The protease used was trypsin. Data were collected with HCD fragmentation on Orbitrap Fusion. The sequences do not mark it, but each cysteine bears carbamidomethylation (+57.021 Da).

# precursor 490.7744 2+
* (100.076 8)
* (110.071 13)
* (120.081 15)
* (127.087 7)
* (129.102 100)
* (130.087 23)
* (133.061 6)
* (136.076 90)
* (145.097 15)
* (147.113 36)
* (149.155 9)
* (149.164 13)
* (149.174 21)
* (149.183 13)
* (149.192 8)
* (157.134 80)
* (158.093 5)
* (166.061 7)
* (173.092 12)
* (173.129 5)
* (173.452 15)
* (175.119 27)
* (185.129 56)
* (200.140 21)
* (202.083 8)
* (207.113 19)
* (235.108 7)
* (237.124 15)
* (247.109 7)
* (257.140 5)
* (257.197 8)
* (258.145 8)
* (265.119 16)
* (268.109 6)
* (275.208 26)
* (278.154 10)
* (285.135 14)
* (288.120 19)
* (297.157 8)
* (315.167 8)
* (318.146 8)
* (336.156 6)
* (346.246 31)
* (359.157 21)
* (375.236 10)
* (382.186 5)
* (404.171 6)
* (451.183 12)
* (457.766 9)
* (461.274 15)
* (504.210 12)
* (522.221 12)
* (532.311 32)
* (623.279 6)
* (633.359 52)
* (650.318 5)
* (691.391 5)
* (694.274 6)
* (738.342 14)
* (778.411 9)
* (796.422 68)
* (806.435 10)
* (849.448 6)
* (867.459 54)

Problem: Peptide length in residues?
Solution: 9 residues.

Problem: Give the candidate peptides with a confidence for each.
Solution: IAYTADAKK 0.99

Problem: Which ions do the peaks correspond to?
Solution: y1+ at 147.113, y2+ at 275.208, y3+ at 346.246, y4+ at 461.274, y5+ at 532.311, y6+ at 633.359, y7+ at 796.422, y8+ at 867.459, b2+ at 185.129, y1-H2O+ at 129.102, y1-NH3+ at 130.087, y2-H2O+ at 257.197, y5-NH3++ at 258.145, y7-H2O+ at 778.411, y8-H2O+ at 849.448, a2+ at 157.134, TA-CO internal at 145.097, TA internal at 173.092, AK internal at 200.140, AY-CO internal at 207.113, AY internal at 235.108, YT-CO internal at 237.124, YT-H2O internal at 247.109, YT internal at 265.119, TAD internal at 288.120, DAK internal at 315.167, AYT-H2O internal at 318.146, AYT internal at 336.156, TADA internal at 359.157, YTAD internal at 451.183, Y immonium at 136.076

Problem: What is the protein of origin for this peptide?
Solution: Cobyric acid synthase (cobQ, D5RAB2), residues 97 to 105.

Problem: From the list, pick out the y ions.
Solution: y1, y2, y3, y4, y5, y6, y7 and y8.

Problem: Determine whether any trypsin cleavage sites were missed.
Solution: The chain stayed uncut after K8, which makes 1.

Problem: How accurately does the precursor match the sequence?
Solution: Computed m/z 490.7742, giving +0.4 ppm error.